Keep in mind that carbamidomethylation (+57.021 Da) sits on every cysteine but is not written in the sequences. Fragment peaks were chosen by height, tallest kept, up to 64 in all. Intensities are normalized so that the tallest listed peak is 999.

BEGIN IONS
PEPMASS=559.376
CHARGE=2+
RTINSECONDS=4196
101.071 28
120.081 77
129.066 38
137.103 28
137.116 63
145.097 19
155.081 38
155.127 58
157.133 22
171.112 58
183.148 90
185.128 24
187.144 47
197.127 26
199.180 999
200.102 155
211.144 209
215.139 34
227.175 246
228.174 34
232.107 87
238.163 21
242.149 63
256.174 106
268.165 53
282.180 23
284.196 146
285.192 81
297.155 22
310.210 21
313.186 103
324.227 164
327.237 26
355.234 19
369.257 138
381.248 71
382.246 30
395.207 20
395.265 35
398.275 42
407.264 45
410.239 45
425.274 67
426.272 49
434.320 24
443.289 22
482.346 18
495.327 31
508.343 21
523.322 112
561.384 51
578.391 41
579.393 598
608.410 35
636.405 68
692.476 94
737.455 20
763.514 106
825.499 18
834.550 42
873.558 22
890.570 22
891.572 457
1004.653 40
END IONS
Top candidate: LLGAALPLLTK[+8.0142], very high
Formula: C47[13C]6H96N10[15N]2O13
Calculated monoisotopic mass: 1116.7362 Da
Bond coverage: 10 of 10
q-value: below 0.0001
Precursor neutral mass: 1116.737 Da
Annotation: 155.127 is y1, 256.174 is y2, 369.257 is y3, 482.346 is y4, 579.393 is y5, 692.476 is y6, 763.514 is y7, 834.550 is y8, 891.572 is y9, 1004.653 is y10, 227.175 is b2, 284.196 is b3, 355.234 is b4, 426.272 is b5, 636.405 is b7, 137.116 is y1-H2O, 238.163 is y2-H2O, 561.384 is y5-H2O, 873.558 is y9-H2O, 199.180 is a2, 327.237 is a4, 398.275 is a5, 608.410 is a7, 101.071 is int(GA-CO), 129.066 is int(GA), 157.133 is int(AL-CO), 171.112 is int(LG), 183.148 is int(LP-CO), 185.128 is int(AL), 187.144 is int(LT-CO), 197.127 is int(LT-H2O), 200.102 is int(GAA), 211.144 is int(LP), 215.139 is int(LT), 242.149 is int(LGA), 282.180 is int(ALP), 313.186 is int(LGAA), 324.227 is int(LPL), 395.265 is int(ALPL), 425.274 is int(PLLT)

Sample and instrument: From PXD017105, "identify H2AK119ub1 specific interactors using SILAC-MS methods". This one is from Homo sapiens. Experimental condition: strain: HEK293T; material: nuclear extract pull-down; extract: mononucleosome pull-down, in-gel digest; bait: H2AK119ub1 mononucleosome and unmodified H2A mononucleosome mixed. Digested with trypsin. Instrument: Q Exactive (fragmentation by HCD).